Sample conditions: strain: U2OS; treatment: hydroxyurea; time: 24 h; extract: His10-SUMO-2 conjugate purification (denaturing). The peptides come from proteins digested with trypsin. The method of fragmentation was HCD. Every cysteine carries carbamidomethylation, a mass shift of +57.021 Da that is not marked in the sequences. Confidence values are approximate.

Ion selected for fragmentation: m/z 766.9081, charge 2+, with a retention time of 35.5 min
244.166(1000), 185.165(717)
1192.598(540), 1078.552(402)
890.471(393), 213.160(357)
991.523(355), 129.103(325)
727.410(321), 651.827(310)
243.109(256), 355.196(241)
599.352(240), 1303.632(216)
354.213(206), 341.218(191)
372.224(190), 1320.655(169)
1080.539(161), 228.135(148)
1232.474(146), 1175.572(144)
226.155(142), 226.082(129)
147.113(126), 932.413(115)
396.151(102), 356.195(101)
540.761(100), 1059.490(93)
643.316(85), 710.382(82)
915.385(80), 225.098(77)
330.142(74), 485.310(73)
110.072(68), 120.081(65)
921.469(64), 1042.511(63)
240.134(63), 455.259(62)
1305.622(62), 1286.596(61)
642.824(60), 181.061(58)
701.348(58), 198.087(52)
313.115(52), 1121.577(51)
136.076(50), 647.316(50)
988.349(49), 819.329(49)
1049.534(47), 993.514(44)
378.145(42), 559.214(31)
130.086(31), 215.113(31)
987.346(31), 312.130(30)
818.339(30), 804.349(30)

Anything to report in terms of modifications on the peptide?
No modification to report.

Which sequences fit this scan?
LVQNSTYQNIQPK
Est. probability: 99%
Also possible: nothing close

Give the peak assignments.
y(1)-18 129.103
y(1)-17 130.086
Imm-Y 136.076
y(1) 147.113
a(2) 185.165
b(2) 213.160
int QN-28 215.113
y(2)-18 226.155
int VQ 228.135
int QN 243.109
y(2) 244.166
int QNS-18 312.130
int QNS 330.142
b(3) 341.218
y(3)-18 354.213
y(3)-17 355.196
int QNI 356.195
y(3) 372.224
b(4) 455.259
y(4) 485.310
y(5) 599.352
y(11)-18^2 651.827
y(6)-17 710.382
y(6) 727.410
y(7) 890.471
y(8) 991.523
y(9) 1078.552
y(10)-17 1175.572
y(10) 1192.598
y(11)-17 1303.632
y(11) 1320.655

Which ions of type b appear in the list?
b2, b3 and b4.

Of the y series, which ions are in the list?
y1, y2, y3, y4, y5, y6, y7, y8, y9, y10 and y11.

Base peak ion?
mz=244.166; ion=y(2); description=the last 2 residues (PK), charge 1+